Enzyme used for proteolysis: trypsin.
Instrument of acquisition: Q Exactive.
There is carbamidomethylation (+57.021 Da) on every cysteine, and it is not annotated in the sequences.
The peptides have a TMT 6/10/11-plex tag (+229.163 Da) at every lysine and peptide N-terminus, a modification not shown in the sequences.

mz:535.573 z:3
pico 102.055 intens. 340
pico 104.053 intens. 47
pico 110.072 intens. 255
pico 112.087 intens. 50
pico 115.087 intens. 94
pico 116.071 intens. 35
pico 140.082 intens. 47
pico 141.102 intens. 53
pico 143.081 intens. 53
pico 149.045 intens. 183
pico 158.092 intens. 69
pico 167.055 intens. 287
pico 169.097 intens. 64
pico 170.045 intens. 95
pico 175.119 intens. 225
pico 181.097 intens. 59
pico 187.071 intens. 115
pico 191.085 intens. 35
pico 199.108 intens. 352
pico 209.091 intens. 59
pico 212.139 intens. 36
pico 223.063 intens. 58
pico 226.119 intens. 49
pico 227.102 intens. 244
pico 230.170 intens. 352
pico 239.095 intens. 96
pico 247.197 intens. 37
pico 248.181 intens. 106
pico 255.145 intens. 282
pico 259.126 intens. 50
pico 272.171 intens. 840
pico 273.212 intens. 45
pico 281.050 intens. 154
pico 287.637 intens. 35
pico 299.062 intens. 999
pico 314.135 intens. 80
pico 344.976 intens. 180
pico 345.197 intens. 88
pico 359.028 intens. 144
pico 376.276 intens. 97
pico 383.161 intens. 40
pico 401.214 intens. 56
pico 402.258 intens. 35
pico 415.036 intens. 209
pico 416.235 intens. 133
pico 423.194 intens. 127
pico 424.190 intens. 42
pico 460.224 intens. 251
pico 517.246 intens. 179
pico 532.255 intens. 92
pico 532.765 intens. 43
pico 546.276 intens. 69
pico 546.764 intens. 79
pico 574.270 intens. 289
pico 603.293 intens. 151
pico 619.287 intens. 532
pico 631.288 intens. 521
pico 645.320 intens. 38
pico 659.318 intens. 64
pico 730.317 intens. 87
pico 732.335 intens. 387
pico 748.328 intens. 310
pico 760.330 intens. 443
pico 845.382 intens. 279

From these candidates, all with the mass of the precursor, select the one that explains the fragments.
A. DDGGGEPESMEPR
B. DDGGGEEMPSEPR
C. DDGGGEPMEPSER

Answer: A
Series b and y, matched ions: 14 for A, 11 for B and 10 for C.

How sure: firm
Interpreted peaks:
175.119 y1
272.171 y2
401.214 y3
532.255 y4
619.287 y5
748.328 y6
845.382 y7
423.194 y7++
345.197 b1
460.224 b2
517.246 b3
574.270 b4
631.288 b5
760.330 b6
158.092 y1-NH3
255.145 y2-NH3
730.317 y6-H2O
546.276 a4
603.293 a5
732.335 a6
187.071 int(GE)
199.108 int(EP-CO)
209.091 int(EP-H2O)
227.102 int(EP)
314.135 int(PES)
102.055 imm(E)
104.053 imm(M)
112.087 imm(R-NH3)
230.170 tag ion